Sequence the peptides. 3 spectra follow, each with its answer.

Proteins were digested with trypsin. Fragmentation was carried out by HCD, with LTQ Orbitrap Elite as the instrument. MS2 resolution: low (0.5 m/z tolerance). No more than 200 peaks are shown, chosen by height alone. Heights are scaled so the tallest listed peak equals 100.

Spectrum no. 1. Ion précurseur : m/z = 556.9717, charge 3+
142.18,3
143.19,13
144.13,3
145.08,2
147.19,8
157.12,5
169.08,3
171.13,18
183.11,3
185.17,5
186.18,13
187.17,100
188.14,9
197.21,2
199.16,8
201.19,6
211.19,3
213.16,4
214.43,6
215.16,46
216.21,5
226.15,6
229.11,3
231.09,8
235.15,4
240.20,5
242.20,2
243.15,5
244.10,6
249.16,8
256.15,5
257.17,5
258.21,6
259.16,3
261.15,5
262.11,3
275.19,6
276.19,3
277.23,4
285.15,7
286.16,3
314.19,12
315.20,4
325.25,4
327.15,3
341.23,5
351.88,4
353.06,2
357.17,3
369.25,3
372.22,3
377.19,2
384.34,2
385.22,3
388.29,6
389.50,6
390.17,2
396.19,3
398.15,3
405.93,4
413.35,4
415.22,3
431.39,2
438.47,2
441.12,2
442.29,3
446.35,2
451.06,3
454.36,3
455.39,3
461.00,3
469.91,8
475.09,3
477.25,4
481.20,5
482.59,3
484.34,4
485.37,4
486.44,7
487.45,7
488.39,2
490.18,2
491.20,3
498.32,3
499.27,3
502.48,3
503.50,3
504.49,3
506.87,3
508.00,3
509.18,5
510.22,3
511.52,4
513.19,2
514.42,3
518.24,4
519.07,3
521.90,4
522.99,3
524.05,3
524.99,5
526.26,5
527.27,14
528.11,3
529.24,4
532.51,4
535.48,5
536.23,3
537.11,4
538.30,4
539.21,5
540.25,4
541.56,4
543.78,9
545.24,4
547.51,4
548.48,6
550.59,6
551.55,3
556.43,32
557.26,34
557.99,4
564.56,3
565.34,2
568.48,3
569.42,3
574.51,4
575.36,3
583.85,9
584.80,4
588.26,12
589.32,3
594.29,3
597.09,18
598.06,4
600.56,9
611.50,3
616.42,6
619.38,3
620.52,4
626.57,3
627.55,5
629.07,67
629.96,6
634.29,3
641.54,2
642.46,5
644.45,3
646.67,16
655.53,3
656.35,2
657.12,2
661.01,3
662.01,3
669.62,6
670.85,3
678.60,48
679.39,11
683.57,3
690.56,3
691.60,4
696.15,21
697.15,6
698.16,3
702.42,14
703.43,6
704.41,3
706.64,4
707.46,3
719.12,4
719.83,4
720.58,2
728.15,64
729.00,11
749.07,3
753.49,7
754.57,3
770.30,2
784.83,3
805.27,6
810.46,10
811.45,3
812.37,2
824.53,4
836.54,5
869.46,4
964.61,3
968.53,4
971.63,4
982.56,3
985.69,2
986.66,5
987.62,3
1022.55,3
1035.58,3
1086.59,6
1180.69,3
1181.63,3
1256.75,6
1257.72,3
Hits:
1. TIVVGLDM(+15.99)AHEVLQK - 0.99
Matched intensity: 33%
Bonds covered: 12 of 14
Protein's organism: Methanothrix soehngenii
Peaks accounted for: a2 187.17 | y11^2 629.07 | y13^2 728.15 | y12^2 678.60 | b2 215.16 | b10^2 527.27 | b3 314.19 | y10^2 600.56 | y9^2 543.78 | y1 147.19 | y4 487.45 | y3 388.29 | y2 275.19 | y5 616.42 | y9 1086.59 | y11 1256.75 | y7 824.53 | y8 971.63 | y11 isotope 1257.72 | y4 isotope 488.39

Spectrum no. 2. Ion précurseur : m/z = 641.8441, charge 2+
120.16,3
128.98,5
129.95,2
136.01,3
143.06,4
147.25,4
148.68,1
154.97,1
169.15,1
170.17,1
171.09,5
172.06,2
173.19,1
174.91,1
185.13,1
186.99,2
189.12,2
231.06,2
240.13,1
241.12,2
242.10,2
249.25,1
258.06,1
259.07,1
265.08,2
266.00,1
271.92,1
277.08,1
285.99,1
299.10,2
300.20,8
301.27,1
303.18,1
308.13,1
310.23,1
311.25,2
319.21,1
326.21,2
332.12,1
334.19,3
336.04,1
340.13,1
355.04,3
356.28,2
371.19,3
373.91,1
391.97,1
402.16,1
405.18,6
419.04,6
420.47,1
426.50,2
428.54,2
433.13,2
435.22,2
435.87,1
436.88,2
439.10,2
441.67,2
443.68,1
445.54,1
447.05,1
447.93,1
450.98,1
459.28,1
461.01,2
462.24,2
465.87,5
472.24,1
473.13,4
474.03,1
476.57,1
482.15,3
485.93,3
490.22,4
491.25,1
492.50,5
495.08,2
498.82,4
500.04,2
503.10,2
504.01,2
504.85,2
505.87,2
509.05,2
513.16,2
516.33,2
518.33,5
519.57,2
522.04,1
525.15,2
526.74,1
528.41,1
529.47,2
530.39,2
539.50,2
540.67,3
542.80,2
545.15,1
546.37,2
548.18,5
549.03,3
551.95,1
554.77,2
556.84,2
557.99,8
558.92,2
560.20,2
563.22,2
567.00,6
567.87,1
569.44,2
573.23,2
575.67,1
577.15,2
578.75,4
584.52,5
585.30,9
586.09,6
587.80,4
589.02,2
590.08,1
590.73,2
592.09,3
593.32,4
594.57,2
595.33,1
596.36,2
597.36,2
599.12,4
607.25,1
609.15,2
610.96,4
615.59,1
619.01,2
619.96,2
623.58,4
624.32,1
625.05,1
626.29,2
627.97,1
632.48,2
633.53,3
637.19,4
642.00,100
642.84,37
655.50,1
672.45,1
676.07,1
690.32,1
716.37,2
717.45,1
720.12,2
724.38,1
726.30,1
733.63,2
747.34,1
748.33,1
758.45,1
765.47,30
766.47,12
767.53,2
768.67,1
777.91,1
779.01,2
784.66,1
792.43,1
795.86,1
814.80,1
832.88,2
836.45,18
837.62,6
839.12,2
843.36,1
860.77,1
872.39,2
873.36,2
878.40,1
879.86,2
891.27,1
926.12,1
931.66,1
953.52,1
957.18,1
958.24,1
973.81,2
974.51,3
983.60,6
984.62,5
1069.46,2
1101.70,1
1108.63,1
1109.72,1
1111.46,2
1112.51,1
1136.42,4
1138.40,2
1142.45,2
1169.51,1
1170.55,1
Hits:
1. LGEFAPTRTYK - 0.99
Matched intensity: 22%
Bonds covered: 9 of 10
Protein's organism: Ruminiclostridium cellulolyticum
Peaks accounted for: y6 765.47 | y7 836.45 | y6 isotope 766.47 | y10^2 585.30 | b3 300.20 | y7^2 419.04 | y7 isotope 837.62 | y8 983.60 | y8^2 492.50 | b2 171.09 | b5 518.33 | y1 147.25 | a2 143.06 | immonium F 120.16 | immonium Y 136.01 | y9^2 556.84 | b8 872.39 | b6-18 597.36 | b7 716.37 | y2 310.23 | b7 isotope 717.45

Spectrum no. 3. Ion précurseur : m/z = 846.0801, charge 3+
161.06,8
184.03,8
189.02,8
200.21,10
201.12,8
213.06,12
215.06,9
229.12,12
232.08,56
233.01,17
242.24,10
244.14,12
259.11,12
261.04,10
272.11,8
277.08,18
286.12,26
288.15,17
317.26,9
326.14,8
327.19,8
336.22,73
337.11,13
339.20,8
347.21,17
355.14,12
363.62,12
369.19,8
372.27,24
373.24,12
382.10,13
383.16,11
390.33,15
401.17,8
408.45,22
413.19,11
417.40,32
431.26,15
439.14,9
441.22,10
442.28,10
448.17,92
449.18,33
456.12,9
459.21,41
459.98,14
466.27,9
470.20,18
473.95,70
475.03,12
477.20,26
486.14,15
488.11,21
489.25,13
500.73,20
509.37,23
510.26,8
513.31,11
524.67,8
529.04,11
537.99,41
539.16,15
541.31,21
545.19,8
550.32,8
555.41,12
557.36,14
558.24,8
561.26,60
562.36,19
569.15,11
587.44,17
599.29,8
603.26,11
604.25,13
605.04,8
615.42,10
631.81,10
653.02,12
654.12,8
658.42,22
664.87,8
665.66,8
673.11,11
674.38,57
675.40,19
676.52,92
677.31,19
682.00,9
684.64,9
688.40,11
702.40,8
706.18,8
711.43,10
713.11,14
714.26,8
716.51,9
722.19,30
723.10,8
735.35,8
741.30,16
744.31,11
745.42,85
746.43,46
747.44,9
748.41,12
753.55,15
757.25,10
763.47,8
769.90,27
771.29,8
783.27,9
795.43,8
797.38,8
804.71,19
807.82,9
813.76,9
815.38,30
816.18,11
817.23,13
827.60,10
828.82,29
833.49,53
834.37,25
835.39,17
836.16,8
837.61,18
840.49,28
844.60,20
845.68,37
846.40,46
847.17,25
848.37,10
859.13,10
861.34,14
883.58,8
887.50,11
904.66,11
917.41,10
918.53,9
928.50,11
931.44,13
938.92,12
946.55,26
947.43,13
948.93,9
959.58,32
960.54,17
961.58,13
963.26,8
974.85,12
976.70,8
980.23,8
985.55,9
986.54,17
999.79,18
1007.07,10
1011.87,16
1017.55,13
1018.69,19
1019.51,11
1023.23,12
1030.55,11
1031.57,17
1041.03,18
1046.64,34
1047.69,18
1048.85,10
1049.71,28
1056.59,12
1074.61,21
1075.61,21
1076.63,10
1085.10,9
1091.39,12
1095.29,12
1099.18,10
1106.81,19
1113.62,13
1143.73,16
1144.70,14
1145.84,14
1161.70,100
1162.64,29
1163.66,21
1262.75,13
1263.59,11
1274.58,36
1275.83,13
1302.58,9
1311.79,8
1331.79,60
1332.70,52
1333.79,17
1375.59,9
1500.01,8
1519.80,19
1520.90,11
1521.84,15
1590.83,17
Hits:
1. EM(+15.99)LSPTSAIAGMGLDSDVALITDGR - 0.99
Matched intensity: 38%
Bonds covered: 18 of 24
Protein's organism: Ruminiclostridium cellulolyticum
Peaks accounted for: y11 1161.70 | y4 448.17 | y7 745.42 | b9^2 473.95 | y5 561.26 | y13 1331.79 | y6 674.38 | y2 232.08 | b8 833.49 | y13 isotope 1332.70 | y7 isotope 746.43 | b4-18 459.21 | b11^2 537.99 | y12 1274.58 | y10 1046.64 | y4 isotope 449.18 | y9 959.58 | b8^2 417.40 | b8-18 815.38 | y11 isotope 1162.64 | b4 477.20 | b9 946.55 | b8 isotope 834.37 | b11 1074.61 | y15 1519.80 | y5 isotope 562.36 | y10 isotope 1047.69 | b2 277.08 | y9 isotope 960.54 | y3 347.21 | y16 1590.83 | b10 1017.55 | b9 isotope 947.43 | y19^2 931.44 | b2-18 259.11 | b14^2 688.40 | b12^2 603.26 | y21^2 1030.55 | y15 isotope 1520.90 | b13^2 631.81 | b14 1375.59